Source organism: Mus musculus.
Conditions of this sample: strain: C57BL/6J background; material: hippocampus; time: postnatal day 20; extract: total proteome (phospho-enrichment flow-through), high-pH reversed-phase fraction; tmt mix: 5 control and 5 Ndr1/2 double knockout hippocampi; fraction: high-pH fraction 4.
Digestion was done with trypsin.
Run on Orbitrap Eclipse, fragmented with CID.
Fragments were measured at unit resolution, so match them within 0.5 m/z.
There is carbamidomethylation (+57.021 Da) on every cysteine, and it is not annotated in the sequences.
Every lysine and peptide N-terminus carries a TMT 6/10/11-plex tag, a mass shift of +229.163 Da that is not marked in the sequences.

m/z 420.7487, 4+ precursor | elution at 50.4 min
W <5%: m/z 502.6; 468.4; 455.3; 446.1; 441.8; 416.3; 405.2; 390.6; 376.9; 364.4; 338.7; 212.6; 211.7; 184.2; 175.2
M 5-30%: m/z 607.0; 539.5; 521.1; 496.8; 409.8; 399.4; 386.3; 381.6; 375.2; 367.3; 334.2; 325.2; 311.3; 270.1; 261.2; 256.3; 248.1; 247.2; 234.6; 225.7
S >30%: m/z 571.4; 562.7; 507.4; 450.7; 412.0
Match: HTAQIEIVRLDR
Confidence: 99%
Modified residues: only the fixed ones | Chemical formula: C70[13C]4H127N22[15N]O21 | Precursor mass error: -1.5 ppm | Organism: Mus musculus | Observed mass: 1678.966 Da | Residues whose order the peaks leave open: I7-D11
Fragment annotation: 175.2: y_1, 386.3: y_6++, 450.7: y_7++, 507.4: y_8++, 571.4: y_9++, 607.0: y_10++, 367.3: b_1, 468.4: b_2, 234.6: b_2++, 539.5: b_3, 270.1: b_3++, 334.2: b_4++, 455.3: b_6++